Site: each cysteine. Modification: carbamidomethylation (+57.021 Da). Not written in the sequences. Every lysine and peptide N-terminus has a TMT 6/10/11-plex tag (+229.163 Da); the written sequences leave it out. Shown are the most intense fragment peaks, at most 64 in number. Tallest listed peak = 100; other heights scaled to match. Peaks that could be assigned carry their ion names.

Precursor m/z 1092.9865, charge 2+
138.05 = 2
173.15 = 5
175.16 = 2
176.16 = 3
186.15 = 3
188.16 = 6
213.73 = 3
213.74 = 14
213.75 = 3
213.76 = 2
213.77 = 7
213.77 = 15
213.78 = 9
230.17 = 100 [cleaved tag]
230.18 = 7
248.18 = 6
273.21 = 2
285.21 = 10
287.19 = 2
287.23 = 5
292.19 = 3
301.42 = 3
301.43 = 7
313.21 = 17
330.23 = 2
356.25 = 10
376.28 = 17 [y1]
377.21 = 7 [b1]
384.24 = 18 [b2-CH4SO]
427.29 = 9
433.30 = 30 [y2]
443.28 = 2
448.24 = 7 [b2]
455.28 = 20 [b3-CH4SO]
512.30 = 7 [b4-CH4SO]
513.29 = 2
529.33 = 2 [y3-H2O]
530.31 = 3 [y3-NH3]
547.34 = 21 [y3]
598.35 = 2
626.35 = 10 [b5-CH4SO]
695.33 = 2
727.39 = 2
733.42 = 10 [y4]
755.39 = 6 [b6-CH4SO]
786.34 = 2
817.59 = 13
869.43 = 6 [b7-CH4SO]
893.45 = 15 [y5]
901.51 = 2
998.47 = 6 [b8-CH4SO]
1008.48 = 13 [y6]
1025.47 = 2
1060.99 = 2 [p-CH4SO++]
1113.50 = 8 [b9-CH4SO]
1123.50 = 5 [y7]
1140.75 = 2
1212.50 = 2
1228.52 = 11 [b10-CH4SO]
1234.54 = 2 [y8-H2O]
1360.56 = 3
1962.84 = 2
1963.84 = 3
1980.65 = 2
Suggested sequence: M(ox)AAGNENEDDCWNGK (prob. 0.99)
Monoisotopic mass: 2183.9618 Da | Precursor mass error: -1.5 ppm | Cleavages seen: 9 of 14 | Protein: Glypican-4 (Gpc4, P51655) | Location: 413-427 | Protein's organism: Mus musculus | Precursor neutral mass: 2183.958 Da

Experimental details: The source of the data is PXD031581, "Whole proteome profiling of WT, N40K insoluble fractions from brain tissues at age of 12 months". Material from Mus musculus was analysed. For digestion, trypsin was used. Instrument: Q Exactive HF; fragmentation: HCD.